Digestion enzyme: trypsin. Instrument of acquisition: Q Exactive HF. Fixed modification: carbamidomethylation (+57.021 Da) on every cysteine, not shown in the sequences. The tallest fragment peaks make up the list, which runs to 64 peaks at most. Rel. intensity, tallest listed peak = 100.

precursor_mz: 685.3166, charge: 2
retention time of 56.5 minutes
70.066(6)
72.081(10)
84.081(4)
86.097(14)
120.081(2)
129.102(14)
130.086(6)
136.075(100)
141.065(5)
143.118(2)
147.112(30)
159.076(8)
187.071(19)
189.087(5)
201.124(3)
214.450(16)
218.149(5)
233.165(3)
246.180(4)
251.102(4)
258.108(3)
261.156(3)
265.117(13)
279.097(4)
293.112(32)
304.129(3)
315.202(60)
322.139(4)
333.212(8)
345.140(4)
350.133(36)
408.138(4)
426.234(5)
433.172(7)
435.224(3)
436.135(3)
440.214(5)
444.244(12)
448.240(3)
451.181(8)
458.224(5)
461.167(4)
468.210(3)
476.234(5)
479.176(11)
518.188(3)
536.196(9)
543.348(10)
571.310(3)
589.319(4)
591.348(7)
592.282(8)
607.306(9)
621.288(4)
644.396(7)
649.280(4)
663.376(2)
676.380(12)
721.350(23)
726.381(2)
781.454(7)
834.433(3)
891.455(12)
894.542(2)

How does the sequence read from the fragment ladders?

From precursor m/z 685.3166 and charge 2+, the neutral mass comes to 1368.619 Da.

The y series is read from the C-terminus and starts from water plus a proton (19.018):
y1 147.112: +128.094 = K
y2 218.149: +71.037 = A
y3 315.202: +97.053 = P
y4 444.244: +129.042 = E
y5 607.306: +163.062 = Y
y6 721.350: +114.044 = N
y7 834.433: +113.083 = L/I
y8 891.455: +57.022 = G
Beyond the last y ion, up to the whole peptide (MH+): 478.17 = residues left unassigned

Beginning at a proton (1.007), read the b ions from the N-terminus:
b(n) 187.071: +186.064 = a gap that fits W, or A + D, or E + G (order open)
b(n) 350.133: +163.062 = Y
b(n) 479.176: +129.043 = E
b(n) 536.196: +57.020 = G
b(n) 649.280: +113.084 = L/I

Putting the steps together: [186.064]YEGLNYEPAK. This is not a full sequence. Leu and Ile weigh the same, so both are written L.

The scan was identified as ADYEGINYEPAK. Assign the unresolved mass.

186.064 = AD (calculated 186.064)
The whole peptide comes to 1368.620 Da, against 1368.619 measured.

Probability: 0.99
Explained peaks:
  147.112 y1 +K
  218.149 y2 +A
  315.202 y3 +P
  444.244 y4 +E
  607.306 y5 +Y
  721.350 y6 +N
  834.433 y7 +I
  891.455 y8 +G
  592.282 y10 2+ +YE
  187.071 b2 +AD
  350.133 b3 +Y
  479.176 b4 +E
  536.196 b5 +G
  649.280 b6 +I
  129.102 y1-H2O
  130.086 y1-NH3
  201.124 y2-NH3
  426.234 y4-H2O
  461.167 b4-H2O
  518.188 b5-H2O
  159.076 a2
  322.139 a3
  451.181 a4
  621.288 a6
  251.102 int. DY-CO
  265.117 int. YE-CO
  279.097 int. DY
  293.112 int. YE
  408.138 int. DYE
  70.066 P immonium
  84.081 K-NH3 immonium
  86.097 L/I immonium
  136.075 Y immonium